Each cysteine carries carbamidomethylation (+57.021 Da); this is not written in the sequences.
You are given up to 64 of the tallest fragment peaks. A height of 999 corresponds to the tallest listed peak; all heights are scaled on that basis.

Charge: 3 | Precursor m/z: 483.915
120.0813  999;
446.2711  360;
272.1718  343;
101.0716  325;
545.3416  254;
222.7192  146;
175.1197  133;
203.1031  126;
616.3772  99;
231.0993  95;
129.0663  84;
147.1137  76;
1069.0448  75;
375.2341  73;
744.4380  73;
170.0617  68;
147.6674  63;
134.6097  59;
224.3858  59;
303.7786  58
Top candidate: TEEAFQQAVASLR (99%)
PTMs: none
Formula: C62H100N18O22
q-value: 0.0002
From protein: Isocitrate dehydrogenase [NAD] subunit 1, mitochondrial (SMACR_01458, A0A8S8ZN47)
Species: Sordaria macrospora
Precursor neutral mass: 1448.723 Da
Residues the ladder does not order: T1-E2, E3-Q6, S11-L12
Ion assignments:
101.0716	immonium Q
120.0813	immonium F
175.1197	y1
203.1031	a2
231.0993	b2
375.2341	y3
446.2711	y4
545.3416	y5
616.3772	y6
744.4380	y7

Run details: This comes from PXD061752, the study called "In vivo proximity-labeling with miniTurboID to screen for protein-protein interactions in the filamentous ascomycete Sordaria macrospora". The analysed material came from Sordaria macrospora. The protein sample was treated with trypsin for digestion. Mass spectrometer used: Q Exactive HF. Processing: isotope clusters collapsed and converted to charge 1; other peaks left as measured.